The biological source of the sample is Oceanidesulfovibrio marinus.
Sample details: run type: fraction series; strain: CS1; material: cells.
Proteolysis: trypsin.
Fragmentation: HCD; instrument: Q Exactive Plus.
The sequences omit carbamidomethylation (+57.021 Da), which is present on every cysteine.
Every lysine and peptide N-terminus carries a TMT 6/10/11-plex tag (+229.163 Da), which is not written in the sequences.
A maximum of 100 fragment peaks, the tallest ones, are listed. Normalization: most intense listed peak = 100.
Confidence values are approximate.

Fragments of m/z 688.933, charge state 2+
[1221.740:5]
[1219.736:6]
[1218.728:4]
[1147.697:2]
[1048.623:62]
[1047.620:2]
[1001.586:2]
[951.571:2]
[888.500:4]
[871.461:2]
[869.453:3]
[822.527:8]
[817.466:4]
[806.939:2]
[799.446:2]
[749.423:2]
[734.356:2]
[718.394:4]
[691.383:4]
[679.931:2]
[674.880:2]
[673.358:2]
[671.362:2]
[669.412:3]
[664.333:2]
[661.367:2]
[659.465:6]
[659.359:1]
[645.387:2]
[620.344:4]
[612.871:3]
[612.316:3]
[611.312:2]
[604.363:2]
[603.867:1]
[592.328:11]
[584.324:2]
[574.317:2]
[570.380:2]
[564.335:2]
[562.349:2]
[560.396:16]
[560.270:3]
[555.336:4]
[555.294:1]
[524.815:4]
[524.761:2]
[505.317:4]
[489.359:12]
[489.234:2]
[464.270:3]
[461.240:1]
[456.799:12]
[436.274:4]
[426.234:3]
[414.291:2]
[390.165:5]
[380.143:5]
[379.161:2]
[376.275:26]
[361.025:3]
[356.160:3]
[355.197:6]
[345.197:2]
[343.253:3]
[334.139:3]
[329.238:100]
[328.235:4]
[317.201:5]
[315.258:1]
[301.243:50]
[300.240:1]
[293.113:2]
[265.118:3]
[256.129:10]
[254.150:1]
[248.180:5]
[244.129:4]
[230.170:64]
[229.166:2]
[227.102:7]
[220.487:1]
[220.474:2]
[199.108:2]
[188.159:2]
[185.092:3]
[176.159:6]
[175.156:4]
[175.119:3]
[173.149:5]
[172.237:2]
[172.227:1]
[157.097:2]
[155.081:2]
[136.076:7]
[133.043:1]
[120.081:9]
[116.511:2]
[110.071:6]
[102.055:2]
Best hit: VPEYVALK, probability 0.99
Chemical formula: C60[13C]8H111N11[15N]2O16
Calculated mass: 1375.8481 Da
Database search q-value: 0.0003
Source protein: Glucosylglycerol-phosphate synthase (DQK91_06825, A0A6P1ZLR7)
Location: 322-329
Organism: Oceanidesulfovibrio marinus
Observed mass: 1375.851 Da
Order taken from the database: none
Explained peaks: {"imm. E": 102.06, "imm. Y": 136.08, "PE-CO internal": 199.11, "PE internal": 227.10, "tag ion": 230.17, "EY-CO internal": 265.12, "EY internal": 293.11, "a1": 301.24, "b1": 329.24, "y1": 376.28, "PEY internal": 390.17, "PEYV internal": 489.23, "y2": 489.36, "y7²⁺": 524.82, "b3": 555.34, "PEYVA internal": 560.27, "y3": 560.40, "y4": 659.47, "PEYVAL internal": 673.36, "prec-H2O²⁺": 679.93, "b4": 718.39, "b5-H2O": 799.45, "b5": 817.47, "y5": 822.53, "b6": 888.50, "y6": 951.57, "b7": 1001.59, "y7": 1048.62}